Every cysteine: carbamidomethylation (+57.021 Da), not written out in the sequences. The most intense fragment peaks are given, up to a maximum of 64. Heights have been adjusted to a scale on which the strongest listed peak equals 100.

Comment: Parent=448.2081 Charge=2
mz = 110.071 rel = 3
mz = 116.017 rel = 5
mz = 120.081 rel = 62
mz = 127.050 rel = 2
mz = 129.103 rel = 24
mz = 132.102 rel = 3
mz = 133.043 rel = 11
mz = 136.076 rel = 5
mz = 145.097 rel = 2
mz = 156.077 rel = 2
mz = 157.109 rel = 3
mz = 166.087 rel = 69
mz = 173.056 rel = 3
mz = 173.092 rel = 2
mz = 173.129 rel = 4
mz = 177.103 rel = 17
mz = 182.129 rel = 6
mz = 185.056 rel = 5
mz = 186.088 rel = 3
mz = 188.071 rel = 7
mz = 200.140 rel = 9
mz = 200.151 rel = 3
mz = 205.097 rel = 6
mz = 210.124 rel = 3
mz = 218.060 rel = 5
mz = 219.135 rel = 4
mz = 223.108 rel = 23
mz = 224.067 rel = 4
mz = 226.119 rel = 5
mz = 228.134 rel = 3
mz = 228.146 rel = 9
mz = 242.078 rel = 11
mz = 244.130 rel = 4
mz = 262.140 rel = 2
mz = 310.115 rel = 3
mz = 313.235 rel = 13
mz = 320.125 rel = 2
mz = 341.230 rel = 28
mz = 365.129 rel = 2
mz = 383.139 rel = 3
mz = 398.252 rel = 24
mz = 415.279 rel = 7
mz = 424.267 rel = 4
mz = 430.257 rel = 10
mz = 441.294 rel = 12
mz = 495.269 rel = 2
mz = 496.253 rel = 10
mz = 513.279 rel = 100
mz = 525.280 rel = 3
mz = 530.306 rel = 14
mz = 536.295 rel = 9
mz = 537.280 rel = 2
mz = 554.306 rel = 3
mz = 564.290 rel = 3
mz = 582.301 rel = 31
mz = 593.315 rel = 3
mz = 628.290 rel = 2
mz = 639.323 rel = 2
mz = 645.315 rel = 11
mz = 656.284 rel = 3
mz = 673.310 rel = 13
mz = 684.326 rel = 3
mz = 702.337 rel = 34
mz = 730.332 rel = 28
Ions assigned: Imm-F (120.08) | Imm-C(cam) (133.04) | y1 (166.09) | int(GD) (173.06) | a2 (200.15) | y2-18 (205.10) | int(CG) (218.06) | y2 (223.11) | b2 (228.15) | a3 (313.24) | b3 (341.23) | y3-18 (365.13) | y3 (383.14) | b4 (398.25) | b5-18 (495.27) | b5-17 (496.25) | b5 (513.28) | a6 (645.32) | b6-17 (656.28) | b6 (673.31) | a7 (702.34) | b7 (730.33)
Top candidate: RAIGDCGF (prob. 99%)
Modified residues: only the fixed ones; Chemical formula: C37H58N12O12S; Theoretical neutral mass: 894.4018 Da; Precursor mass error: -0.2 ppm; Bond coverage: 6 of 7; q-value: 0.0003; Protein: Spliceosome RNA helicase DDX39B homolog (hel-1, Q18212); Position in protein: 54-61; Residues whose order the peaks leave open: R1-A2

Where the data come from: organism=Caenorhabditis elegans. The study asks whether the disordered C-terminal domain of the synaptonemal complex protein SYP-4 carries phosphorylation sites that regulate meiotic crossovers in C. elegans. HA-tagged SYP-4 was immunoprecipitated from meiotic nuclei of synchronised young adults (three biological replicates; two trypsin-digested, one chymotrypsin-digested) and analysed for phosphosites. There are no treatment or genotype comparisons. Conditions of this sample: strain: syp-4::ha(ie29); gfp::cosa-1(meIs8); genotype: HA-tagged SYP-4, GFP-tagged COSA-1; material: meiotic nuclei from germline; time: young adult (48 hours after L1); medium: peptone-enriched nematode growth medium with E. coli OP50; treatment: bait: anti-HA antibody (SYP-4::HA); extract: anti-HA immunoprecipitation, in-gel digestion. Protease for the digest: chymotrypsin.